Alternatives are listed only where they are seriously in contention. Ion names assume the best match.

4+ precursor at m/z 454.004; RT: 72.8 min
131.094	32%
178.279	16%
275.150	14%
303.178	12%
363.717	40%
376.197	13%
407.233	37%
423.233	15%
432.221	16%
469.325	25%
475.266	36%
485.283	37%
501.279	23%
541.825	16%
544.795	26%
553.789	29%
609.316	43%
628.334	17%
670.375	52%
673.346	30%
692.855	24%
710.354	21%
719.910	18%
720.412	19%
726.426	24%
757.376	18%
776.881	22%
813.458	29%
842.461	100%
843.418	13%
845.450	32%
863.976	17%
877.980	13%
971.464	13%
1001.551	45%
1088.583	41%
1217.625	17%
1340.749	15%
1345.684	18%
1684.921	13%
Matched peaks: 131.094 = z(1) +K, 469.325 = z(4) +LPK, 726.426 = z(6) +EQ, 363.717 = z(6)^2, 813.458 = z(7) +S, 407.233 = z(7)^2, 485.283 = z(8)^2 +R, 541.825 = z(9)^2 +L, 670.375 = z(11)^2 +EQ, 719.910 = z(12)^2 +V, 275.150 = c(2) +AW, 376.197 = c(3) +T, 475.266 = c(4) +V, 845.450 = c(7) +EQL, 1001.551 = c(8) +R, 501.279 = c(8)^2, 1088.583 = c(9) +S, 544.795 = c(9)^2, 1217.625 = c(10) +E, 609.316 = c(10)^2, 1345.684 = c(11) +Q, 673.346 = c(11)^2, 842.461 = c(14)^2 +LPK, 1340.749 = z(11)+H, 720.412 = z(12)^2 13C
Potential peptides:
1. AWTVEQLRSEQLPKK (99%)
Formula: C81H133N23O24
Share of listed intensity explained: 75%
Cleavages seen: 10 of 14
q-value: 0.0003
From protein: Peptidyl-prolyl cis-trans isomerase FKBP3 (Fkbp3, Q62446)
Residues: 9-23
Species: Mus musculus
Observed mass: 1811.987 Da

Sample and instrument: Species: Mus musculus. The sample: material: hippocampal synaptosomes; treatment: DSSO cross-linking. Proteins were digested with trypsin. Fragmentation: ETD; instrument: LTQ Orbitrap.